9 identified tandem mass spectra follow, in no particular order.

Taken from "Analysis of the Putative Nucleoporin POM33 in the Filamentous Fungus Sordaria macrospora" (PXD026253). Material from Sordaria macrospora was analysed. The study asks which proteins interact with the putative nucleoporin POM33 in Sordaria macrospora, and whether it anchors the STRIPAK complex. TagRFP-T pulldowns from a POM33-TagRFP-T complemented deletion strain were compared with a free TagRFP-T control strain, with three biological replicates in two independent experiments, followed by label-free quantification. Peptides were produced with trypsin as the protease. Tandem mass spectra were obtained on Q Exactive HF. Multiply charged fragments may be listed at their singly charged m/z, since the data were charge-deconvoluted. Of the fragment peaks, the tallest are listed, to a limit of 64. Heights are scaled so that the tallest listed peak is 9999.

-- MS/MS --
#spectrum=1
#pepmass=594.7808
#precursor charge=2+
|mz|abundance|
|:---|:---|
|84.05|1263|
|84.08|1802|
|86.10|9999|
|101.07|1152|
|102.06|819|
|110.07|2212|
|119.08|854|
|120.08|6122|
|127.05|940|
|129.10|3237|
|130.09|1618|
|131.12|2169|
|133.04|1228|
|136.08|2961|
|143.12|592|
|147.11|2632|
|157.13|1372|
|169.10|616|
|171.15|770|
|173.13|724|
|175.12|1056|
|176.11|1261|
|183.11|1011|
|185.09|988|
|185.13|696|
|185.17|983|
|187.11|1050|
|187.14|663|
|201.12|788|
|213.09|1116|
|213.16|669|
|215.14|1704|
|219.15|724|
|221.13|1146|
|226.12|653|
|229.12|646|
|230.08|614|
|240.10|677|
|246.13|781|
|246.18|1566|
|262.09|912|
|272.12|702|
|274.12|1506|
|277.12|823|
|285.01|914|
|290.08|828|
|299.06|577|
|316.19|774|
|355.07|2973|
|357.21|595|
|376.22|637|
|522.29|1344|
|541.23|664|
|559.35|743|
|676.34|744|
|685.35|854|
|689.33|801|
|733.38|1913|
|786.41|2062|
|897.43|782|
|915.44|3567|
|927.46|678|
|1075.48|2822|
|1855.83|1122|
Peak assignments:
147.11: y_1 +K
246.18: y_2 +V
522.29: y_4 +FE
685.35: y_5 +Y
786.41: y_6 +T
915.44: y_7 +E
1075.48: y_8 +C[+57.0215]
274.12: b_2 +IC[+57.0215]
129.10: y_1-18
130.09: y_1-17
357.21: y_3-18
897.43: y_7-18
246.13: a_2
201.12: internal-EV-28
229.12: internal-EV
262.09: internal-C[+57.0215]E-28
277.12: internal-FE
290.08: internal-C[+57.0215]E
541.23: internal-ETYF
84.05: imm E-18
84.08: imm K-17
86.10: imm L/I
102.06: imm E
120.08: imm F
133.04: imm C(cam)
136.08: imm Y
Suggested sequence: IC[+57.0215]ETYFEVK (high)
Molecular formula: C54H81N11O17S
Organism: Sordaria macrospora
Neutral mass: 1187.547 Da

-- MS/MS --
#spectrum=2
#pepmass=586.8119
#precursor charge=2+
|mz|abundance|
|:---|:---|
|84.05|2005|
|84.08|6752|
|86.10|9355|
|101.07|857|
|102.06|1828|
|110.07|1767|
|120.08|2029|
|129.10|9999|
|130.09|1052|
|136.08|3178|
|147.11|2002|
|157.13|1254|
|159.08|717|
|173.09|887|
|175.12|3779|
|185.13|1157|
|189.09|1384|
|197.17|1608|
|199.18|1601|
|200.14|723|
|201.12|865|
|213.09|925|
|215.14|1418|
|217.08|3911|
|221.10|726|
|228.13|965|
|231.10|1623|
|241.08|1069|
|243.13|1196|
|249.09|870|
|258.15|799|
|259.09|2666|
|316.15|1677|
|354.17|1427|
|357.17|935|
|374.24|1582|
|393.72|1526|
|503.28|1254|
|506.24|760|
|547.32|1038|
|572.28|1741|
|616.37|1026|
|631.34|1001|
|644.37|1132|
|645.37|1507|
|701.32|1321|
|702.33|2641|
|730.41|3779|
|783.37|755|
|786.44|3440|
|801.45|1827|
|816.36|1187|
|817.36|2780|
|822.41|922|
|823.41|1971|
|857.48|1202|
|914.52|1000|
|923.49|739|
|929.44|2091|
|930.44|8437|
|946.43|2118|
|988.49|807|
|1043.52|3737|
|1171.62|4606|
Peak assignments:
147.11: y_1 +K
374.24: y_3 +VQ
503.28: y_4 +E
616.37: y_5 +L
730.41: y_6 +N
801.45: y_7 +A
914.52: y_8 +L
259.09: b_2 +EE
129.10: y_1-18
130.09: y_1-17
258.15: y_2-17
241.08: b_2-18
354.17: b_3-18
102.06: a_1
231.10: a_2
84.05: imm E-18
84.08: imm K-17
86.10: imm L/I
101.07: imm Q
Suggested sequence: EELANLEVQK (very high)
Molecular formula: C50H85N13O19
Organism: Sordaria macrospora
Neutral mass: 1171.609 Da

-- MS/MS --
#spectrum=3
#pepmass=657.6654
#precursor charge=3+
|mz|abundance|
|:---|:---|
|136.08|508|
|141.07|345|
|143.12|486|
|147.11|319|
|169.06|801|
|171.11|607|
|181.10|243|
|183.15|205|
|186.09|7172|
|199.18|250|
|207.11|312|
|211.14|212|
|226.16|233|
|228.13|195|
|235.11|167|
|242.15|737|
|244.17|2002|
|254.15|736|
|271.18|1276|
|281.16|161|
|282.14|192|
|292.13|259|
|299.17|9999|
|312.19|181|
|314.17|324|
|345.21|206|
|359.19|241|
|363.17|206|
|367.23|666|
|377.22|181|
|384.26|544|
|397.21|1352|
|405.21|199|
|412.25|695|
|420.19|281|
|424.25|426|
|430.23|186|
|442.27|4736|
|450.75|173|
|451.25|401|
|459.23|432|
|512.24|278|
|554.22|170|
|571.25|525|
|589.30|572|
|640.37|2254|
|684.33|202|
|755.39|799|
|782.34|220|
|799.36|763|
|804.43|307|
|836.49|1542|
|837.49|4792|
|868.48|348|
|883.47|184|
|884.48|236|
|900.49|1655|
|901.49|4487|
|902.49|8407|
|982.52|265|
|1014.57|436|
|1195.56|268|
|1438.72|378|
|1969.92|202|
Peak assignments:
147.11: y_1 +K
244.17: y_2 +P
359.19: y_3 +D
430.23: y_4 +A
640.37: y_6 +PL
755.39: y_7 +D
868.48: y_8 +L
982.52: y_9 +N
1438.72: y_15
171.11: b_2 +GI
242.15: b_3 +A
405.21: b_4 +Y
226.16: y_2-18
143.12: a_2
377.22: a_4
136.08: imm Y
Suggested sequence: GIAYQPGGSSANLDPLADPK (high)
Molecular formula: C86H135N23O30
Organism: Sordaria macrospora
Neutral mass: 1969.974 Da

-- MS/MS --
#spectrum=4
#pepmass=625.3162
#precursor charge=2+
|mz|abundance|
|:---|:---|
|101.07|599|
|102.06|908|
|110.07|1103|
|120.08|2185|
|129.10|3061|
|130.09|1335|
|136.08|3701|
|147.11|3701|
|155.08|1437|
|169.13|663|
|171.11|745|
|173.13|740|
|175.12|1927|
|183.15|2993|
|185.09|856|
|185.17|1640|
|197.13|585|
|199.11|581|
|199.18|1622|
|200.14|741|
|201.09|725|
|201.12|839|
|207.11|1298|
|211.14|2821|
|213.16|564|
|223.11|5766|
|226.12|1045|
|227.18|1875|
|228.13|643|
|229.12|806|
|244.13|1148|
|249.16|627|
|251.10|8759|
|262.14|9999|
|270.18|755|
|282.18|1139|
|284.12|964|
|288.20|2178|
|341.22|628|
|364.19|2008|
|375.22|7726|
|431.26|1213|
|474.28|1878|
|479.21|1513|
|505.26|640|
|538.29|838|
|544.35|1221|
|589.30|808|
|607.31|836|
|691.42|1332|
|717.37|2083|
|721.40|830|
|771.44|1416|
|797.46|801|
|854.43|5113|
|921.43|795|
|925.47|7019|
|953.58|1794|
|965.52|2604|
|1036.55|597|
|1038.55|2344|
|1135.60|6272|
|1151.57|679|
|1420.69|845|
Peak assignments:
175.12: y_1 +R
288.20: y_2 +L
474.28: y_3 +W
1038.55: y_8
1135.60: y_9 +P
136.08: imm Y
Suggested sequence: NPTSVYNWLR (high)
Molecular formula: C57H84N16O16
Organism: Sordaria macrospora
Neutral mass: 1248.618 Da

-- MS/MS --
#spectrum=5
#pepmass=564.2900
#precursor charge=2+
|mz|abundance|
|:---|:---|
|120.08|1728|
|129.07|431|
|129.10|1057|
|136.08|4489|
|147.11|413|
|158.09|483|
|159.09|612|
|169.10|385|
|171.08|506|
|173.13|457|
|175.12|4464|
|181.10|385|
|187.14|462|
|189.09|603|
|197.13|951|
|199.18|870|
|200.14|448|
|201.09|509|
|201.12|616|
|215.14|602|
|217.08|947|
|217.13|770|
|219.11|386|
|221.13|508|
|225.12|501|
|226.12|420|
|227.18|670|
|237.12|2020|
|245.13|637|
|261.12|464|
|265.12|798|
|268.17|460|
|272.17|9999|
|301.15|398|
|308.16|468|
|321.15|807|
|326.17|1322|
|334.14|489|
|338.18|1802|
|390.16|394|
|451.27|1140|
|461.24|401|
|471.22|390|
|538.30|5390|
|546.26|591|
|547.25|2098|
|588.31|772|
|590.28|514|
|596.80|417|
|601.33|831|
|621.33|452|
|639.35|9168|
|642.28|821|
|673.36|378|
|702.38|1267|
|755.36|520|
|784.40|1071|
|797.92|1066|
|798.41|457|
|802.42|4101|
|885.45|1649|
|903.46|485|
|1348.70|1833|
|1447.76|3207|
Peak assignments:
175.12: y_1 +R
338.18: y_2 +Y
451.27: y_3 +I
538.30: y_4 +S
639.35: y_5 +T
802.42: y_6 +Y
903.46: y_7 +T
225.12: b_2 +[-17.0265]-QL
326.17: b_3 +T
590.28: b_5 +YT
158.09: y_1-17
321.15: y_2-17
621.33: y_5-18
784.40: y_6-18
885.45: y_7-18
308.16: b_3-18
471.22: b_4-18
197.13: a_2
171.08: internal-TS-18
173.13: internal-SI-28
187.14: internal-LT-28
189.09: internal-TS
201.12: internal-SI
215.14: internal-LT
237.12: internal-TY-28
265.12: internal-TY
136.08: imm Y
Suggested sequence: [-17.0265]-QLTYTSIYR (very high)
Molecular formula: C52H78N12O16
Organism: Sordaria macrospora
Neutral mass: 1126.565 Da

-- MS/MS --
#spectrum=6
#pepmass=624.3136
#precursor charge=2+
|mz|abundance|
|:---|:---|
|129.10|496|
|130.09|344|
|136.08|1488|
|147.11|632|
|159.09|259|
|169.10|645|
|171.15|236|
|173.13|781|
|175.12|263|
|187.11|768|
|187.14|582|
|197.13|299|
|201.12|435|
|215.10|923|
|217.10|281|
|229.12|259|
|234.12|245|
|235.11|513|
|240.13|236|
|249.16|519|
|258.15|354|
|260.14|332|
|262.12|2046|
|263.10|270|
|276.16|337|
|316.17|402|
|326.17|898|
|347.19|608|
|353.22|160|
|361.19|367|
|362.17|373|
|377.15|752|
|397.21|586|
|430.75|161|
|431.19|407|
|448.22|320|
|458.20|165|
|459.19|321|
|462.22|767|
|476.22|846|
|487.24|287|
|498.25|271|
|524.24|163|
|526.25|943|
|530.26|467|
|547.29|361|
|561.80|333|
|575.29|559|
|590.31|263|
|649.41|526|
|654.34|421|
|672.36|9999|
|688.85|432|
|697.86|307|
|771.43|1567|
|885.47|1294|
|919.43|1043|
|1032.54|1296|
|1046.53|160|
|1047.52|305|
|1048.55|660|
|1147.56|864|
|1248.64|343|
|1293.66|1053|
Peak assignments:
147.11: y_1 +K
276.16: y_2 +E
347.19: y_3 +A
462.22: y_4 +D
919.43: y_8
129.10: y_1-18
130.09: y_1-17
258.15: y_2-18
Suggested sequence: QSLENLTDAEK (high)
Molecular formula: C51H86N14O22
Organism: Sordaria macrospora
Neutral mass: 1246.613 Da

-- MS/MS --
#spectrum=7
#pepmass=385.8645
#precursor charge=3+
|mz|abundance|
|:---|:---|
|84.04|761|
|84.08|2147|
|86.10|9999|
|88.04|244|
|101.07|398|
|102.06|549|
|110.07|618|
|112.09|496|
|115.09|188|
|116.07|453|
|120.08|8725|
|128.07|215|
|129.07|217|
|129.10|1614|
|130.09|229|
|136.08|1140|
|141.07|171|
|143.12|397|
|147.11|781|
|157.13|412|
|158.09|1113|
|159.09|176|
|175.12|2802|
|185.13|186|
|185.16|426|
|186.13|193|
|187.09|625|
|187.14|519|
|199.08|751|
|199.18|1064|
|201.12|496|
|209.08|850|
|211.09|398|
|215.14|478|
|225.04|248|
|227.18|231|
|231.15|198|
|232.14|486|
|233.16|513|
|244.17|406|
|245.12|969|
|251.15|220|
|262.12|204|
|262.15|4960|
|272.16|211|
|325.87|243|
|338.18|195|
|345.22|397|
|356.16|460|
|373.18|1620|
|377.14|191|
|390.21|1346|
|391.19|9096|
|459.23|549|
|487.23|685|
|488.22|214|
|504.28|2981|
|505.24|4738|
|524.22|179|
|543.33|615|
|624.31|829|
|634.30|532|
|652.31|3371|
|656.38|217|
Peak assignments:
175.12: y_1 +R
262.15: y_2 +S
391.19: y_3 +E
504.28: y_4 +L
186.13: b_2 +KG
390.21: b_4 +GF
505.24: b_5 +D
652.31: b_6 +F
158.09: y_1-17
245.12: y_2-17
373.18: y_3-18
187.09: b_4-17^2
487.23: b_5-18
634.30: b_6-18
624.31: a_6
377.14: internal-GGFD
84.04: imm E-18
84.08: imm K-17
86.10: imm L/I
88.04: imm D
102.06: imm E
112.09: imm R-17
120.08: imm F
Suggested sequence: KGGFDFLESR (very high)
Molecular formula: C52H78N14O16
Organism: Sordaria macrospora
Neutral mass: 1154.572 Da

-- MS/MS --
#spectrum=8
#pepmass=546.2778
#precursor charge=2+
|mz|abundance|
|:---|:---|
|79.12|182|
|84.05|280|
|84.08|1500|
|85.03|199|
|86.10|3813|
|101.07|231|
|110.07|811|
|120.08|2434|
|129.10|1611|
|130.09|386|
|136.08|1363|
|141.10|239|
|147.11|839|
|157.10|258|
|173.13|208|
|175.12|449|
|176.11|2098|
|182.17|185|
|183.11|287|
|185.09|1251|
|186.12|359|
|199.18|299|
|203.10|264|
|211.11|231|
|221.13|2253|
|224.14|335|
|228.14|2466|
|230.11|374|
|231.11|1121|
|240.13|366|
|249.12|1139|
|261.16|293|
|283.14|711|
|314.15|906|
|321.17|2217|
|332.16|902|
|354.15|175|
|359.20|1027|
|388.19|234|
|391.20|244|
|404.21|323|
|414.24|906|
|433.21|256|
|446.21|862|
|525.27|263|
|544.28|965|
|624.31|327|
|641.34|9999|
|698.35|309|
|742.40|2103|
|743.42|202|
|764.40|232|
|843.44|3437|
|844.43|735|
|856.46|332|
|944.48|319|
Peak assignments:
175.12: y_1 +R
359.20: y_3 +PS
544.28: y_5 +GQ
641.34: y_6 +P
321.17: y_6^2
843.44: y_8 +TT
944.48: y_9 +T
249.12: b_2 +FT
624.31: y_6-17
231.11: b_2-18
332.16: b_3-18
433.21: b_4-18
221.13: a_2
157.10: internal-PS-28
185.09: internal-PS
203.10: internal-TT
283.14: internal-PGQ
84.05: imm Q-17
101.07: imm Q
120.08: imm F
Suggested sequence: FTTTPGQPSR (very high)
Molecular formula: C47H74N14O16
Organism: Sordaria macrospora
Neutral mass: 1090.541 Da

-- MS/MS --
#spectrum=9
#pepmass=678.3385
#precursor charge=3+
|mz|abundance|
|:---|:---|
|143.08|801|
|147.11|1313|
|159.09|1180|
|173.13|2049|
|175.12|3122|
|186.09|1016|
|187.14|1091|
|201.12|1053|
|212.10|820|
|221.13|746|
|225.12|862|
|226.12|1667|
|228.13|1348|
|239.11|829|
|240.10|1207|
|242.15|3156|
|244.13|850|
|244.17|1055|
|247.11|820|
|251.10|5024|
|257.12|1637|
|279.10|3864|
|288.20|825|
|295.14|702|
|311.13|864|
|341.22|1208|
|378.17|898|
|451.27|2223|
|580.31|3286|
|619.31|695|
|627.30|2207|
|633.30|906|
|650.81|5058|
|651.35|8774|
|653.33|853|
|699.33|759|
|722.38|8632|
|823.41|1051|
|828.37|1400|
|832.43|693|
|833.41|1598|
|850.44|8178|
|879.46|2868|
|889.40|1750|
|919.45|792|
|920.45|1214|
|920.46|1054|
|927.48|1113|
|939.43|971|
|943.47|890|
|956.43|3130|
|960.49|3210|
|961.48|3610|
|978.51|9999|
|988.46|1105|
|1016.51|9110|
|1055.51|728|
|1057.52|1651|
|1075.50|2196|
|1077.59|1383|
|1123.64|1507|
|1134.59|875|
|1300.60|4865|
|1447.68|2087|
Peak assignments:
175.12: y_1 +R
288.20: y_2 +L
451.27: y_3 +Y
580.31: y_4 +E
651.35: y_5 +A
722.38: y_6 +A
850.44: y_7 +Q
978.51: y_8 +Q
1134.59: y_10 +GV
242.15: b_2 +LQ
341.22: b_3 +V
699.33: b_6 +NED
828.37: b_7 +E
956.43: b_9 +AG
1055.51: b_10 +V
832.43: y_7-18
833.41: y_7-17
960.49: y_8-18
961.48: y_8-17
225.12: b_2-17
143.08: internal-AA
228.13: internal-QV
257.12: internal-QQ
Suggested sequence: LQVNEDEAGVQQAAEYLR (very high)
Molecular formula: C86H137N25O32
Organism: Sordaria macrospora
Neutral mass: 2031.994 Da